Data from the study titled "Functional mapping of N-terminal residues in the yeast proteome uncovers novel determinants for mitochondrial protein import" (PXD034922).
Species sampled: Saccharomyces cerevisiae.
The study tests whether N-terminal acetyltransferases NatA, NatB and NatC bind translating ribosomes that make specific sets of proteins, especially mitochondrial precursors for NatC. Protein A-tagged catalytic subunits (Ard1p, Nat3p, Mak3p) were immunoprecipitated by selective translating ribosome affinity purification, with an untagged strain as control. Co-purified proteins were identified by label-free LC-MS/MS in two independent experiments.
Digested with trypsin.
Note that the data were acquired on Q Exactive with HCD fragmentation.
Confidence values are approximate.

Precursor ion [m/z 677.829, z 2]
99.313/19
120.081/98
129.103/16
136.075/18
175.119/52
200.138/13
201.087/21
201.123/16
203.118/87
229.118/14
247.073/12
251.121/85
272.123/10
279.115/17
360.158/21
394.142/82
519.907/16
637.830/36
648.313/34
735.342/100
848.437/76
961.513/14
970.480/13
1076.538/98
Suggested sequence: FMDLLSNEMVR
Match confidence: firm
Modified residues: none
Elemental formula: C58H95N15O18S2
Matched intensity: 66%
Bonds covered: 5 of 10
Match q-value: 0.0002
Measured neutral mass: 1353.643 Da
Ions assigned:
| m/z | ion |
|---|---|
| 120.081 | F immonium |
| 175.119 | y1 |
| 201.123 | internal LS |
| 229.118 | internal DL |
| 247.073 | internal MD |
| 251.121 | a2 |
| 279.115 | b2 |
| 360.158 | internal MDL |
| 394.142 | b3 |
| 648.313 | y5 |
| 735.342 | y6 |
| 961.513 | y8 |
| 1076.538 | y9 |